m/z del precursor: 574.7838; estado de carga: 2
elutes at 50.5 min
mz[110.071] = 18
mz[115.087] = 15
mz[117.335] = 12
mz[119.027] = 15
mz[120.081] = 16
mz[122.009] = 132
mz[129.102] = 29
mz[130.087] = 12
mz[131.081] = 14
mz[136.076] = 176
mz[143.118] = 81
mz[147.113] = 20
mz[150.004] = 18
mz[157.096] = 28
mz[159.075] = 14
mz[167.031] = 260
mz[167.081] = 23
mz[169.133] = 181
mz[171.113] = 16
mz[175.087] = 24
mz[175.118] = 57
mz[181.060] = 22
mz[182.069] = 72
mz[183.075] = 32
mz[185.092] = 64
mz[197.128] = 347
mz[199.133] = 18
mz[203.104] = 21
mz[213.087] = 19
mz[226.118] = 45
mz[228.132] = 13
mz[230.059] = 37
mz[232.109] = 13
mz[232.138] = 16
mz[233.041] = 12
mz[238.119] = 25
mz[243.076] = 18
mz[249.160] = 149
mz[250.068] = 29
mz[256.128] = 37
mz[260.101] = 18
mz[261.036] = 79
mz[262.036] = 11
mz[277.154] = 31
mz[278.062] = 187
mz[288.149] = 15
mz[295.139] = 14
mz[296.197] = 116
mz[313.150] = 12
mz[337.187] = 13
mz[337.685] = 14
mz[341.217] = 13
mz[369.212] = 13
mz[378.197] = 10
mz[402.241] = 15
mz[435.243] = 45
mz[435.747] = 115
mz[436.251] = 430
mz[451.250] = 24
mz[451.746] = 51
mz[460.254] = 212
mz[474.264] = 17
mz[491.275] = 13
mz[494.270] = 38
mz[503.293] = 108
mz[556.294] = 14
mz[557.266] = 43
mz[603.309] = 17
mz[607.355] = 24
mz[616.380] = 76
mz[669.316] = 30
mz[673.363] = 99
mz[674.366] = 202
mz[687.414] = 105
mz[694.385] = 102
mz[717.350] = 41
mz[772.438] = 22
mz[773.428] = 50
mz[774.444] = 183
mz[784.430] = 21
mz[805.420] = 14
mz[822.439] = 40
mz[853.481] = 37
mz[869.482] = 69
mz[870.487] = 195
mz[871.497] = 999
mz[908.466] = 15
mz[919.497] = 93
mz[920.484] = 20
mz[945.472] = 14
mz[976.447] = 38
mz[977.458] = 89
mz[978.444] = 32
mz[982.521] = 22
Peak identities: 175.12 (y1 +R); 402.24 (y3 +LN); 503.29 (y4 +T); 616.38 (y5 +I); 687.41 (y6 +A); 774.44 (y7 +S); 871.50 (y8 +P); 436.25 (y8^2); 278.06 (b2 +C(+45.99)Q); 853.48 (y8-H2O); 982.52 (y9-NH3); 491.28 (y9-H2O^2); 261.04 (b2-NH3); 122.01 (a1); 250.07 (a2); 238.12 (internal PSA-H2O); 256.13 (internal PSA); 295.14 (internal QPS-H2O); 313.15 (internal QPS); 369.21 (internal PSAI)
Likeliest peptide: C(+45.99)QPSAITLNR
Match probability: 0.99
Monoisotopic mass: 1147.5478 Da | Explained intensity: 40% | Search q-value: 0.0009 | Protein match: Nuclear protein localization protein 4 homolog (Nploc4, Q9ES54) | Residues the ladder does not order: C1-Q2, L8-N9

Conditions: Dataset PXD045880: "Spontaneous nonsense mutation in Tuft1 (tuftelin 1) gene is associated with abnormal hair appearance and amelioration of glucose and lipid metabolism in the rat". The sample was prepared from Rattus norvegicus. Recorded for this sample: strain: BXH6 recombinant inbred; material: liver; genotype: Tuft1 nonsense mutant. The enzyme used for digestion was trypsin. The fragmentation method was HCD, and the measurements were made on Orbitrap Exploris 480.